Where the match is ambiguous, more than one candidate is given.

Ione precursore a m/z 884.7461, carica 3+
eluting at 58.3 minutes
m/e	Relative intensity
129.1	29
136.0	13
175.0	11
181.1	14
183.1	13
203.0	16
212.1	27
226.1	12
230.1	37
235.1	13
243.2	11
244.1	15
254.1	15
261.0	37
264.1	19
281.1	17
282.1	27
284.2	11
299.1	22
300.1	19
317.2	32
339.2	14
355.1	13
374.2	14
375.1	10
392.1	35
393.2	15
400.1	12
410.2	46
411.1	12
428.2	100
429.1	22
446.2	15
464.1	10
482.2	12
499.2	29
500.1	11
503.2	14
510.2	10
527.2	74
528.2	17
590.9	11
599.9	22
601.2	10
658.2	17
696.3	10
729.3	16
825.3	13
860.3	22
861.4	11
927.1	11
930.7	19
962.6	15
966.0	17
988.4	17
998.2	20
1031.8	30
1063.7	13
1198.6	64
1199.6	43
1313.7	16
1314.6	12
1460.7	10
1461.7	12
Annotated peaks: 261.0 y2 +NK, 374.2 y3 +I, 503.2 y4 +E, 860.3 y7 +NQD, 988.4 y8 +K, 1198.6 y10 +PL, 599.9 y10^2, 1313.7 y11 +D, 1460.7 y12 +F, 927.1 y16^2, 962.6 y17^2 +A, 998.2 y18^2 +A, 1063.7 y19^2 +M, 428.2 b4, 527.2 b5 +V, 658.2 b6 +M, 129.1 y1-H2O, 181.1 b2-H2O, 282.1 b3-H2O, 410.2 b4-H2O, 510.2 b5-NH3, 400.1 a4, 499.2 a5, 729.3 b7 or y6-NH3, 429.1 b4 isotope, 528.2 b5 isotope, 861.4 y7 isotope, 1199.6 y10 isotope, 1314.6 y11 isotope
Likeliest peptide: (-17.03)-QSTQVMAASM(+15.99)SAFDPLKNQDEINK, probability 99%
Mods: cyclisation to pyroglutamate on the N-terminus and oxidation on M10 | Formula: C111H178N30O41S2 | Theoretical neutral mass: 2651.2207 Da | Matched intensity: 57% | Cleavages seen: 13 of 23 | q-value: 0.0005 | Organism: Homo sapiens | Residues the ladder does not order: Q1-Q4, S9-A12, P15-L16, N18-D20, N23-K24

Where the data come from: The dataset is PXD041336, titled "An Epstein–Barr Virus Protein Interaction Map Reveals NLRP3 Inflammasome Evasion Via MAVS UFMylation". Sampled organism(s): Homo sapiens. Proteolysis: trypsin. Peptides were fragmented with HCD and the spectra were recorded on Orbitrap Fusion Lumos. Fragment m/z values are accurate only to about 0.5.